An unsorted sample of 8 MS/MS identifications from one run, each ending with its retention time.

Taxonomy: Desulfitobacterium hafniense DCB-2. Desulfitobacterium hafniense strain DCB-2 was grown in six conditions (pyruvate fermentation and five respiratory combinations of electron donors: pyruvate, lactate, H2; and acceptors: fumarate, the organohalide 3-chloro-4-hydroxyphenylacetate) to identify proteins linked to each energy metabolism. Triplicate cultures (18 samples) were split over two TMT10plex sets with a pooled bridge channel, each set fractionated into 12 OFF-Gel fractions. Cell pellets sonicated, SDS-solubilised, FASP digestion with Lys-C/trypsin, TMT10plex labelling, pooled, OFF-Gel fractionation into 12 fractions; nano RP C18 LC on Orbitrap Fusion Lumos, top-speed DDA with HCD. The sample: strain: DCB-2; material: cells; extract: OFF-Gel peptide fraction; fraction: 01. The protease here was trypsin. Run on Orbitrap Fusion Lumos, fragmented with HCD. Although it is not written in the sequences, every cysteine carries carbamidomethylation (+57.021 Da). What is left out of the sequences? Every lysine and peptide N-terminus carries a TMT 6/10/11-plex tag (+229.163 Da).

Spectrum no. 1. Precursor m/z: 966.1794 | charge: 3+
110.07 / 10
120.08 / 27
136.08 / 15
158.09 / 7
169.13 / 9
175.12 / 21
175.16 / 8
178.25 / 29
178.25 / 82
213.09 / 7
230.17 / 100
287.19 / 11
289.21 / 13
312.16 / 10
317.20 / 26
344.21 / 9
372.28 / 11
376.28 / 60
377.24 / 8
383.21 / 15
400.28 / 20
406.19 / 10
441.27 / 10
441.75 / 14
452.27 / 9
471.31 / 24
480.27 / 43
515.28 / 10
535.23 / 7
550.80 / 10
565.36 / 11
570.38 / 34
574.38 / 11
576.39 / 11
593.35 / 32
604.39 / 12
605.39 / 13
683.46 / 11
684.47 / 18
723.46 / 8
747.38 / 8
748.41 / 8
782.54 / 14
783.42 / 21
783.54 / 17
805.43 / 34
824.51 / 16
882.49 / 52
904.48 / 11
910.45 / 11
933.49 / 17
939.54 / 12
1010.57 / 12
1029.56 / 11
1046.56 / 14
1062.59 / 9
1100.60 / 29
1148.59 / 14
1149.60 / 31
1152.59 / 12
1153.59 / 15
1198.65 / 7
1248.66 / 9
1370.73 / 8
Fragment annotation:
  136.08 immonium Y
  158.09 y1-NH3
  175.12 y1
  230.17 intact tag
  289.21 a1
  312.16 internal DPV
  317.20 b1
  406.19 y3
  452.27 a2
  480.27 b2
  535.23 y4
  565.36 a3
  593.35 b3
  747.38 y6
  805.43 b5
  910.45 y7
  1046.56 y15++
  1152.59 y9
  1153.59 y9 13C
Putative peptide: SYLPDPVEQEKLEYVLECAR
Posterior probability: 99%
Looks chimeric with: NPPSTGVFALESVTATSADTFTVK [z=3] - y1 376.28, b2 441.27, y3 576.39, y4 723.46, b6 783.42, y5 824.51, b7 882.49, y6 939.54, y7 1010.57, b8 1029.56, b9 1100.60, y9 1198.65
Elution time: 110.5 minutes

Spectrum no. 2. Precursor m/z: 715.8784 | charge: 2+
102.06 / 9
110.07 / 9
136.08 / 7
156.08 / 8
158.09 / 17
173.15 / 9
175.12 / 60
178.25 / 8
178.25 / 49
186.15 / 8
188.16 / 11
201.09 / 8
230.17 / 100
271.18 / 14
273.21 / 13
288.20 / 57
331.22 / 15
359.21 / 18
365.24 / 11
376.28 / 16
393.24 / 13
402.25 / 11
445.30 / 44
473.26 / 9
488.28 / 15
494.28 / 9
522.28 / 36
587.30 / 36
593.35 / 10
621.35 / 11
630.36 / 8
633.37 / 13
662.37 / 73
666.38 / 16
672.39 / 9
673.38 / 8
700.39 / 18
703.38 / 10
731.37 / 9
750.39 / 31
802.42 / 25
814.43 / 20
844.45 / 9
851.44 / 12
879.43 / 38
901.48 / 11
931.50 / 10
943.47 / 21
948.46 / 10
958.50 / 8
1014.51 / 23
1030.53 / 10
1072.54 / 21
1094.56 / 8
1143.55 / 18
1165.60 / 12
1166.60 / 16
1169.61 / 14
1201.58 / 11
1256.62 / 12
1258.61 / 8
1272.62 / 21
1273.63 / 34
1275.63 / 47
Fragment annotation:
  102.06 immonium E
  158.09 y1-NH3
  175.12 y1
  230.17 intact tag
  271.18 y2-NH3
  288.20 y2
  331.22 a1
  359.21 b1
  473.26 b2
  488.28 y4
  587.30 b3
  672.39 a4
  700.39 b4
  731.37 y6
  814.43 b5
  844.45 y7
  943.47 b6
  958.50 y8
  1014.51 b7
  1072.54 y9
  1143.55 b8
Putative peptide: ENNLNEAELR
Posterior probability: 99%
Elution time: 62.8 minutes

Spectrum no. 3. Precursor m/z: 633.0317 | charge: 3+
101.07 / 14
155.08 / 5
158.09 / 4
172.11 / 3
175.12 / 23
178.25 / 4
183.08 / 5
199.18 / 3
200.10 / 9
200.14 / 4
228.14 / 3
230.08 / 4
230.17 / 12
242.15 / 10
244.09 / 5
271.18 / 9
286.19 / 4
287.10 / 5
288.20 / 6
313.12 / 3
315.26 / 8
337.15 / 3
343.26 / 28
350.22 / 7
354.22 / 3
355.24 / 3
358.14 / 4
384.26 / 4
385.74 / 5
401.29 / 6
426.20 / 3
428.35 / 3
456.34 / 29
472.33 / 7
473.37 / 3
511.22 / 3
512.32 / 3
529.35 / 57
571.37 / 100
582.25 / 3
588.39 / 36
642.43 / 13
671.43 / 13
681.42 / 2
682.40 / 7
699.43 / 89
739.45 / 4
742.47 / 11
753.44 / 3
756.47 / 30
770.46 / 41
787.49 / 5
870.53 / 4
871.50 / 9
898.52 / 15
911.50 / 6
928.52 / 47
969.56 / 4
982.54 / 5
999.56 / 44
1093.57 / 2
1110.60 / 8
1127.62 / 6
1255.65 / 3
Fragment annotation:
  101.07 immonium Q
  158.09 y1-NH3
  172.11 internal QA-CO
  175.12 y1
  200.10 internal QA
  200.14 internal NI-CO
  228.14 internal NI
  230.08 internal DN
  230.17 intact tag
  242.15 internal IGA
  244.09 internal DQ
  271.18 y2-NH3
  287.10 internal GDN
  288.20 y2
  315.26 a1
  343.26 b1
  355.24 internal IGAL
  358.14 internal AGDN
  384.26 y3-NH3
  401.29 y3
  428.35 a2
  456.34 b2
  472.33 y4
  512.32 y5-NH3
  529.35 y5
  571.37 b3
  642.43 y6
  671.43 a4
  681.42 b4-H2O
  682.40 b4-NH3
  699.43 b4
  739.45 y7-NH3
  742.47 a5
  753.44 b5-NH3
  756.47 y7
  770.46 b5
  870.53 a6
  871.50 y8
  898.52 b6
  911.50 y9-NH3
  928.52 y9
  969.56 b7
  982.54 y10-NH3
  999.56 y10
  1110.60 y11-NH3
  1127.62 y11
  1255.65 b10
Putative peptide: LLDQAQAGDNIGALLR
Posterior probability: 99%
Elution time: 104.6 minutes

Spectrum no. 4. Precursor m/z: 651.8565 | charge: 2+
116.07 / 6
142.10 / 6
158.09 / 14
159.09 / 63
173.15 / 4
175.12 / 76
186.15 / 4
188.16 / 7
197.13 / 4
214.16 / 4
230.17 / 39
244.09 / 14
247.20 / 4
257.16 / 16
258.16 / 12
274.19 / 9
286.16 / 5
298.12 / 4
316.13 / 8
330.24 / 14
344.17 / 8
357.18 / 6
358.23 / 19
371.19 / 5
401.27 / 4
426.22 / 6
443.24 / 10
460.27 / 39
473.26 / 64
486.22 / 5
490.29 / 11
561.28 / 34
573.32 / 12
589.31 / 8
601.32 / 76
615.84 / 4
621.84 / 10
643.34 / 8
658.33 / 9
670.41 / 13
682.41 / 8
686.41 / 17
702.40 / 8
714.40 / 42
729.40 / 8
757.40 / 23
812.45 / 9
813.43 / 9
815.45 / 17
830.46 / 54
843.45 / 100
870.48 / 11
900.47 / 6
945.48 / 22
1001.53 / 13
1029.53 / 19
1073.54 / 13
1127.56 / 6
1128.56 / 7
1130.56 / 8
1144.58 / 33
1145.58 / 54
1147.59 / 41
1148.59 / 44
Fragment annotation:
  158.09 y1-NH3
  159.09 immonium W
  175.12 y1
  230.17 intact tag
  244.09 internal DQ
  257.16 y2-NH3
  274.19 y2
  286.16 y4-H2O++
  298.12 internal EW-H2O
  316.13 internal EW
  330.24 a1
  357.18 internal DQI
  358.23 b1
  371.19 internal QIE
  443.24 y3-NH3
  460.27 y3
  473.26 b2
  486.22 internal DQIE
  573.32 a3
  589.31 y4
  601.32 b3
  643.34 parent-NH3++
  686.41 a4
  702.40 y5
  714.40 b4
  812.45 y6-H2O
  813.43 y6-NH3
  815.45 a5
  830.46 y6
  843.45 b5
  945.48 y7
  1001.53 a6
  1029.53 b6
Putative peptide: QDQIEWVR
Posterior probability: 99%
Elution time: 75.8 minutes

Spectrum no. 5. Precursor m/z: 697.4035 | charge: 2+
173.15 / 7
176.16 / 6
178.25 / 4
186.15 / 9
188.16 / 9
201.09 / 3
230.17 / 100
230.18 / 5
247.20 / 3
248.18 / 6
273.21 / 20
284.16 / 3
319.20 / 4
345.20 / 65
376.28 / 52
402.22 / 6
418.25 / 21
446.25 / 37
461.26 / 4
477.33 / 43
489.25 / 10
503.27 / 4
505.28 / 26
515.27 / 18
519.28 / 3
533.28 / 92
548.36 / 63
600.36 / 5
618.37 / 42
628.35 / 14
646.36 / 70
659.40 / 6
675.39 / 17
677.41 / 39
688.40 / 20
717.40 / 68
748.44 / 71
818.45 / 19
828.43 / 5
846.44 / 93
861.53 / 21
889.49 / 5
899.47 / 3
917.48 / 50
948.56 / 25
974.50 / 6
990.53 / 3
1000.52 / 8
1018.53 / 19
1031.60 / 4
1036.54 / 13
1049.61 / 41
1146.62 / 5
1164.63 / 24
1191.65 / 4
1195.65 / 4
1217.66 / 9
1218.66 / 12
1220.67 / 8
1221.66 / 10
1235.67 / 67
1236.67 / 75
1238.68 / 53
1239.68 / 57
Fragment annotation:
  201.09 internal AE
  230.17 intact tag
  345.20 b1
  376.28 y1
  418.25 a2
  446.25 b2
  477.33 y2
  505.28 a3
  515.27 b3-H2O
  533.28 b3
  548.36 y3
  618.37 a4
  628.35 b4-H2O
  646.36 b4
  659.40 y4-H2O
  677.41 y4
  688.40 parent-H2O++
  717.40 b5
  748.44 y5
  818.45 a6
  828.43 b6-H2O
  846.44 b6
  861.53 y6
  889.49 a7
  899.47 b7-H2O
  917.48 b7
  948.56 y7
  990.53 a8
  1000.52 b8-H2O
  1018.53 b8
  1031.60 y8-H2O
  1049.61 y8
Putative peptide: DTSIAEATK
Posterior probability: 99%
Elution time: 65.1 minutes

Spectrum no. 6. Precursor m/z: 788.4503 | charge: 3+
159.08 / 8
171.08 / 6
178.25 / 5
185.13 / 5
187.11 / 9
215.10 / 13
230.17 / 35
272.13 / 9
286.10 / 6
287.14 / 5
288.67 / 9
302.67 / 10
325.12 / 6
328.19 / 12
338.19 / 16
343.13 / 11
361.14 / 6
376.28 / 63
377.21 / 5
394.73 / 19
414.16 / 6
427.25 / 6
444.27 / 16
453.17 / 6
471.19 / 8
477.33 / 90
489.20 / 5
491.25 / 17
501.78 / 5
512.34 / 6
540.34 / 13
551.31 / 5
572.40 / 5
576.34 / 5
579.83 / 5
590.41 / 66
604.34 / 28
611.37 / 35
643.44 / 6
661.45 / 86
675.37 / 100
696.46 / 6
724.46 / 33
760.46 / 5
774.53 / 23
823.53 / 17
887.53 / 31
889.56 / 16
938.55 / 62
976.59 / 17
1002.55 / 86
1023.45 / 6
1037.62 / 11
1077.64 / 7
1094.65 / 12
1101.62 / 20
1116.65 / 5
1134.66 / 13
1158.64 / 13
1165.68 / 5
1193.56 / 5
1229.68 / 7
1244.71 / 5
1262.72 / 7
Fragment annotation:
  159.08 internal GT
  185.13 internal LA
  187.11 internal VD-CO
  215.10 internal VD
  230.17 intact tag
  272.13 internal DVG
  287.14 internal GAGT
  328.19 internal LVD
  361.14 internal GTSD
  376.28 y1
  377.21 b1
  427.25 b2-CH4SO
  477.33 y2
  491.25 b2
  540.34 b3-CH4SO
  572.40 y3-H2O
  576.34 a3
  590.41 y3
  604.34 b3
  611.37 b4-CH4SO
  643.44 y4-H2O
  661.45 y4
  675.37 b4
  724.46 b5-CH4SO
  774.53 y5
  823.53 b6-CH4SO
  887.53 b6
  889.56 y6
  938.55 b7-CH4SO
  976.59 y7
  1002.55 b7
  1037.62 b8-CH4SO
  1077.64 y8
  1094.65 b9-CH4SO
  1101.62 b8
  1116.65 y9-H2O
  1134.66 y9
  1158.64 b9
  1165.68 b10-CH4SO
  1229.68 b10
  1244.71 y11-H2O
  1262.72 y11
Putative peptide: M(ox)NLALVDVGAGTSDIALTK
Posterior probability: 99%
Elution time: 103.7 minutes

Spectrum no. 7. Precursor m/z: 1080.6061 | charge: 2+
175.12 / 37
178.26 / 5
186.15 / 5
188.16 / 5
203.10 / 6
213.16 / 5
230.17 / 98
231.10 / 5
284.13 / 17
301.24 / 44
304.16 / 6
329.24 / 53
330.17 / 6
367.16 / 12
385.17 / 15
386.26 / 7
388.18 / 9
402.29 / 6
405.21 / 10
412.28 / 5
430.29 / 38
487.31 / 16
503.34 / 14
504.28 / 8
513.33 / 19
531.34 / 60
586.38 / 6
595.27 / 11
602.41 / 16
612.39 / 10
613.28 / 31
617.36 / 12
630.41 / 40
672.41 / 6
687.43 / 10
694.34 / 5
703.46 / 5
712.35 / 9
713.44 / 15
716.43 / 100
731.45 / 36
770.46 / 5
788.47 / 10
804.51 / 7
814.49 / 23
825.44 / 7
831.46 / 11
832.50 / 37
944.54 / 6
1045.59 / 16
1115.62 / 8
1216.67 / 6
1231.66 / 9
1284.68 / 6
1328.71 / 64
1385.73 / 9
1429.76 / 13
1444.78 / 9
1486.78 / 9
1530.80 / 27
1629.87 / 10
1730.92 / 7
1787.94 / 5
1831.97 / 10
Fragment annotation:
  175.12 y1
  203.10 internal TT
  213.16 internal VL
  230.17 intact tag
  231.10 internal ET
  284.13 internal PGE
  301.24 a1
  304.16 y2
  329.24 b1
  330.17 internal TID
  385.17 internal TPGE
  388.18 y3-NH3
  402.29 a2
  405.21 y3
  412.28 b2-H2O
  430.29 b2
  503.34 a3
  504.28 y4
  513.33 b3-H2O
  531.34 b3
  602.41 a4
  612.39 b4-H2O
  613.28 internal PGETID
  617.36 y5
  630.41 b4
  703.46 a5
  713.44 b5-H2O
  716.43 y6
  731.45 b5
  804.51 a6
  814.49 b6-H2O
  831.46 y7
  832.50 b6
  944.54 y8
  1045.59 y9
  1115.62 b9
  1216.67 b10
  1231.66 y11
  1328.71 y12
  1429.76 y13
  1444.78 b12
  1530.80 y14
  1629.87 y15
  1730.92 y16
  1831.97 y17
Putative peptide: VTTVTTPGETIDVLVTER
Posterior probability: 99%
Elution time: 103.3 minutes

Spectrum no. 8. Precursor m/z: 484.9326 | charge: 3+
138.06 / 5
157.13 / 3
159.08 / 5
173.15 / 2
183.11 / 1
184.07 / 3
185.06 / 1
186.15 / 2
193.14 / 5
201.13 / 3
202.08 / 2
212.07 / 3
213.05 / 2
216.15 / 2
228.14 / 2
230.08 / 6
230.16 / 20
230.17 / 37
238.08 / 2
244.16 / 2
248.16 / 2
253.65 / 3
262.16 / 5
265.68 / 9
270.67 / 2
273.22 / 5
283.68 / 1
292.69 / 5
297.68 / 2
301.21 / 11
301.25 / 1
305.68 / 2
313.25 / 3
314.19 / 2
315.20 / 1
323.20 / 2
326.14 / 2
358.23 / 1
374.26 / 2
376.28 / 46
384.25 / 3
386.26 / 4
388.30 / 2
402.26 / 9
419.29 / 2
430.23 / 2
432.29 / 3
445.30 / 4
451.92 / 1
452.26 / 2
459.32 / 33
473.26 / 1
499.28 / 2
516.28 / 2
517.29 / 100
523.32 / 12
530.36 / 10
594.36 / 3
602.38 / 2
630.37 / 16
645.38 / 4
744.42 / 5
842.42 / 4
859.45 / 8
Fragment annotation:
  202.08 internal ND-CO
  228.14 internal IN
  230.08 internal ND
  230.16 y2-CH4SO++
  230.17 intact tag
  253.65 y2-NH3++
  262.16 y2++
  265.68 y3-CH4SO++
  273.22 a1
  297.68 y3++
  301.21 b1
  374.26 a2
  376.28 y1
  384.25 b2-H2O
  402.26 b2
  459.32 y2-CH4SO
  499.28 b3-H2O
  517.29 b3
  523.32 y2
  530.36 y3-CH4SO
  594.36 y3
  602.38 a4
  630.37 b4
  645.38 y4-CH4SO
  744.42 b5
  842.42 b6-NH3
  859.45 b6
Putative peptide: ATDINDAM(ox)K
Posterior probability: 99%
Elution time: 60.3 minutes